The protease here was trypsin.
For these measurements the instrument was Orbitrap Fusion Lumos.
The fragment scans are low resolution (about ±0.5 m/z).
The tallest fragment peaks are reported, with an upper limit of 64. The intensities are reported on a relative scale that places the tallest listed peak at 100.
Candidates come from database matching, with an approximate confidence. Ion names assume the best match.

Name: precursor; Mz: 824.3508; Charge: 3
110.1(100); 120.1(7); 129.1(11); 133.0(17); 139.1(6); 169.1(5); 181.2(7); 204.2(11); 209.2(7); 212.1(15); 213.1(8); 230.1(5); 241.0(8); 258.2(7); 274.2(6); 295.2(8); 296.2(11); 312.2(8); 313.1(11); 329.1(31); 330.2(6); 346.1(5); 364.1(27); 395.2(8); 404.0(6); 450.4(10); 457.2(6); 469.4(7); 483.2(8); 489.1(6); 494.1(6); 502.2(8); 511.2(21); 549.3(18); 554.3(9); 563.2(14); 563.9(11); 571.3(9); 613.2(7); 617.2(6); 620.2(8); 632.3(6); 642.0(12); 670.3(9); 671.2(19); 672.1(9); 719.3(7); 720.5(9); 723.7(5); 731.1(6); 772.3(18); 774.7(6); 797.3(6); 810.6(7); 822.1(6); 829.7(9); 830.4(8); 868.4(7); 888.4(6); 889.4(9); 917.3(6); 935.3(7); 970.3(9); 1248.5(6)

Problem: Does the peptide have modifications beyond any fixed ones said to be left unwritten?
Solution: Yes, it carries carbamidomethylation on C1, carbamidomethylation on C4, carbamidomethylation on C17 and carbamidomethylation on C19.

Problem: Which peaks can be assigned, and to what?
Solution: y2 +GK = 204.2, y3 +C[Carbamidomethyl] = 364.1, y4 +F = 511.2, y5 +C[Carbamidomethyl] = 671.2, y6 +T = 772.3, y7 +Y = 935.3, b2 +C[Carbamidomethyl]P = 258.2, b3 +A = 329.1, b4 +C[Carbamidomethyl] = 489.1, b5 +Q = 617.2, b7 +NV = 830.4, b10 2+ +SAH = 563.2, y1-H2O = 129.1, y3-H2O = 346.1, y4-NH3 = 494.1, b9-H2O = 970.3, b10-H2O 2+ = 554.3, a1 = 133.0, a2 = 230.1, a8 = 889.4, Imm-H = 110.1, Imm-F = 120.1, y5 isotope = 672.1

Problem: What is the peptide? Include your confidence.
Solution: C[Carbamidomethyl]PAC[Carbamidomethyl]QNVSAHVPNTYTC[Carbamidomethyl]FC[Carbamidomethyl]GK (99%)